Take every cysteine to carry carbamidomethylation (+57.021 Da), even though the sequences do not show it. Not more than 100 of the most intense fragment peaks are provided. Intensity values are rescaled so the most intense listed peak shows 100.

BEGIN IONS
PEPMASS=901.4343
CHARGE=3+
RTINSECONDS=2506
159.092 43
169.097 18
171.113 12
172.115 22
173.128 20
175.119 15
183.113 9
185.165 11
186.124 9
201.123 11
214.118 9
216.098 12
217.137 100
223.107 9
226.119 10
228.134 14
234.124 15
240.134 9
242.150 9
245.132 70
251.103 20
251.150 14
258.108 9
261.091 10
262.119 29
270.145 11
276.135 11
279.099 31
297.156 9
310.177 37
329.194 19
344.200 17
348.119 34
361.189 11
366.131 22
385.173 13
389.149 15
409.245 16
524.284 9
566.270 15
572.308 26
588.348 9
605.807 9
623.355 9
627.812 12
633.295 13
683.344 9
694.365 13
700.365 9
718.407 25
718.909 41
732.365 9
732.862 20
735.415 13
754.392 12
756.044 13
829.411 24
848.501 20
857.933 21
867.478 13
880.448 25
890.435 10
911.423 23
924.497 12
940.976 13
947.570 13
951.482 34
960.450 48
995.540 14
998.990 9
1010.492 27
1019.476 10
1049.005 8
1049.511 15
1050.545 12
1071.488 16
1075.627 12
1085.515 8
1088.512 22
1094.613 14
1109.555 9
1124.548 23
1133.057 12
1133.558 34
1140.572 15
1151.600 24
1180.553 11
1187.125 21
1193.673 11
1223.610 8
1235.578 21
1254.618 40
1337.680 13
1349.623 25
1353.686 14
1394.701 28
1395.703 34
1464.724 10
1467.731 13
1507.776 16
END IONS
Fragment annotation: 217.137 a2; 245.132 b2; 310.177 y2; 344.200 b3; 361.189 VNF internal; 389.149 QME internal; 409.245 y3; 572.308 y4; 627.812 b12^2+; 683.344 y5-17; 700.365 y5; 754.392 b7; 829.411 y6; 867.478 b8; 924.497 b9; 960.450 y7; 1071.488 y8-17; 1088.512 y8; 1140.572 b11; 1235.578 y9; 1254.618 b12; 1349.623 y10; 1353.686 b13; 1467.731 b14
Top candidate: MLVATTHLGSENVNFQMEQYVYK (99%)
Elemental formula: C120H184N30O37S2; Intensity explained: 33%; Cleavages seen: 16 of 22; Neutral mass: 2701.281 Da; Residues whose order the peaks leave open: M1-L2, A4-H7, S10-E11, Y22-K23
Another precursor seems to contribute: YDSAPATDGSGTALGWTVAWKNNYR (3+), giving 175.119 y1; 279.099 b2; 366.131 b3; 566.270 y4; 694.365 y5; 880.448 y6; 951.482 y7; 1050.545 y8; 1151.600 y9; 1337.680 y10; 1394.701 y11; 1507.776 y12

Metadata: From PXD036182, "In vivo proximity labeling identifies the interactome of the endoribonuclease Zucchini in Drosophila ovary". The specimen is from Drosophila melanogaster. Conditions of this sample: material: ovary; genotype: transgenic Zucchini-TurboID; treatment: bait: Zucchini-TurboID; extract: streptavidin-enriched biotinylated peptides. Protease used: trypsin. The instrument was Orbitrap Eclipse, and the fragmentation method was HCD.